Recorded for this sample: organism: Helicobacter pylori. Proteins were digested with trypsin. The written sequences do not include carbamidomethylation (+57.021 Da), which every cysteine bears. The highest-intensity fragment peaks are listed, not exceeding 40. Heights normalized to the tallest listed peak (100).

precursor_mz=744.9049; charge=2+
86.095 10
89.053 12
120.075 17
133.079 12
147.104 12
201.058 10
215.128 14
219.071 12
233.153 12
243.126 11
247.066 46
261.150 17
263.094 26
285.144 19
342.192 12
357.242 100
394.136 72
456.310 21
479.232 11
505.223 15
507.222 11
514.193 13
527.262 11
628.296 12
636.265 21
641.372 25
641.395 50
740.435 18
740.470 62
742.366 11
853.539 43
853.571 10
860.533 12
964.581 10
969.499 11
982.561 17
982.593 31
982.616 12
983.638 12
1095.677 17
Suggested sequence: MDFLEIVGQVPLK (0.99)
Modifications: none
Molecular formula: C69H113N15O19S
Monoisotopic mass: 1487.8058 Da
Mass error: -7.1 ppm
Explained intensity: 54%
Cleavages seen: 7 of 12
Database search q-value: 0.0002
Stretches of unproven order: M1-F3, G8-Q9, P11-K13
Matched peaks:
ion	m/z
imm(L/I)	86.10
y3	357.24
b3	394.14
y4	456.31
a4	479.23
int(DFLE)	505.22
b4	507.22
b5	636.27
y6	641.40
y7	740.47
y8	853.54
y9-H2O	964.58
y9	982.59
y10	1095.68